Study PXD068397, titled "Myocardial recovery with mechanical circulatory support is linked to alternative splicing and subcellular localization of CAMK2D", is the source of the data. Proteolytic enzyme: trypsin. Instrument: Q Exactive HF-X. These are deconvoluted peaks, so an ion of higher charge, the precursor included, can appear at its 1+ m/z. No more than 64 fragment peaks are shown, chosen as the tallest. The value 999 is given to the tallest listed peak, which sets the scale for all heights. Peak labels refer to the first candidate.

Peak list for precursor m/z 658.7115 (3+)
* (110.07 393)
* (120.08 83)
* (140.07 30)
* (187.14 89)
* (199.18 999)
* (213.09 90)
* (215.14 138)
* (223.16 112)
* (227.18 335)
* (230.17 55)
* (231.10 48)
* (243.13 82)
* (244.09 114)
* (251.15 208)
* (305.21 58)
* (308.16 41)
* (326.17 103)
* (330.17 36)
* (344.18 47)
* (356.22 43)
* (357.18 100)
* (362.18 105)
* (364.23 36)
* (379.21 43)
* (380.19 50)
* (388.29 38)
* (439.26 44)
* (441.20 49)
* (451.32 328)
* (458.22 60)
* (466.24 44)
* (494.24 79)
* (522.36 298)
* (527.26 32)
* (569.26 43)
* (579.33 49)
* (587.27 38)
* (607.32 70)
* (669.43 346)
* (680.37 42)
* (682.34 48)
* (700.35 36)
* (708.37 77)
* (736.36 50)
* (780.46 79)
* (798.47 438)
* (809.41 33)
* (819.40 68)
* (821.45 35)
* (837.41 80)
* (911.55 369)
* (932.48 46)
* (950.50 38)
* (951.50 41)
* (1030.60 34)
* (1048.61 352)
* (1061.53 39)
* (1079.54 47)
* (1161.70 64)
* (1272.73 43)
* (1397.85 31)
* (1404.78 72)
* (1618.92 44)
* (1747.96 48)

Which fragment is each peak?
110.07 = immonium H, 120.08 = immonium F, 187.14 = int(TI-CO), 199.18 = a2, 213.09 = int(ET-H2O), 215.14 = int(TI), 223.16 = int(LH-CO), 227.18 = b2, 231.10 = int(ET), 243.13 = int(LE), 244.09 = int(DQ), 251.15 = int(LH), 305.21 = tag ion, 326.17 = int(LET-H2O), 330.17 = int(TID), 344.18 = int(LET), 356.22 = b3, 357.18 = int(IDQ), 362.18 = int(HLE-H2O), 364.23 = int(LHL), 379.21 = int(QLH), 380.19 = int(HLE), 439.26 = b4-H2O, 451.32 = y1, 458.22 = int(TIDQ), 494.24 = int(DQLH), 522.36 = y2, 527.26 = int(HLEF), 669.43 = y3, 780.46 = y4-H2O, 798.47 = y4, 911.55 = y5, 1030.60 = y6-H2O, 1048.61 = y6, 1161.70 = y7, 1272.73 = y8-NH3, 1404.78 = y9, 1618.92 = y11, 1747.96 = y12

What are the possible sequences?
LLETIDQLHLEFAK[TMTpro]
Assignment confidence: 0.99

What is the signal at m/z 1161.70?
What appears at m/z 1161.70 is y7, namely the last 7 residues (LHLEFAK), charge 1+.

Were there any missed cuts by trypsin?
Zero missed sites.